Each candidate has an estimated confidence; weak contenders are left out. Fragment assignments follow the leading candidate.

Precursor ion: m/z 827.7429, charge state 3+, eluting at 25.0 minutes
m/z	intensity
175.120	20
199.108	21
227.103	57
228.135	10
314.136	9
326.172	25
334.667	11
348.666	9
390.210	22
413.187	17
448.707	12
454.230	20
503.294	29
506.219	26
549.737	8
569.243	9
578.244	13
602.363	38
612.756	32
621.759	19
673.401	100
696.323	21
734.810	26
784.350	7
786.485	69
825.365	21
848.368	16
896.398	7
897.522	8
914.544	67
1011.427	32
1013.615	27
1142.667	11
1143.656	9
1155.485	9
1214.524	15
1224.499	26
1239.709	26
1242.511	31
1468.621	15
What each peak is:
y6 673.401
y7 786.485
y8 914.544
internal PE 227.103
y5 602.363
b8 1011.427
b11-18^2 612.756
b11 1242.511
y4 503.294
y9 1013.615
b13^2 734.810
b11-18 1224.499
y11 1239.709
b8^2 506.219
internal PEV 326.172
y3 390.210
b5 696.323
internal PE-28 199.108
b6 825.365
internal PEVQ 454.230
y1 175.120
b11^2 621.759
b6^2 413.187
b15^2 848.368
b13 1468.621
a11 1214.524
b10^2 578.244
b7^2 448.707
internal VQ 228.135
b10-18^2 569.243
b10 1155.485
internal SPE 314.136
b5^2 348.666
y8-17 897.522
b9^2 549.737
b14^2 784.350
b7 896.398
Rank 1: (pyro)-QYRQHEADSGSPEVQIAVLTNR
Est. probability: 99%
Molecular formula: C105H165N33O37; Monoisotopic mass: 2480.2044 Da; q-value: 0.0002; Source protein: Small ribosomal subunit protein uS15 (rpsO, A0A0K2GIR7); Residues: 14-35; Organism: Nitrospira moscoviensis; Neutral mass: 2480.207 Da

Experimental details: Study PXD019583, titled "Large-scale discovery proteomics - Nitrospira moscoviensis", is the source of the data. The sample was sourced from Nitrospira moscoviensis. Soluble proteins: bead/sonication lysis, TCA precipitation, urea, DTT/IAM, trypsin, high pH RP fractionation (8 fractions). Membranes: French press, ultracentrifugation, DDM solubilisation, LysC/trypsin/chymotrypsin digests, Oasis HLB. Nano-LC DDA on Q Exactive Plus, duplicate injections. Experimental condition: strain: M-1; genome: NZ_CP011801.1; material: cells; medium: NOB mineral salts medium with nitrite; setting: membrane bioreactor, steady state; extract: membrane protein fraction (DDM solubilised). Proteins were proteolysed with trypsin.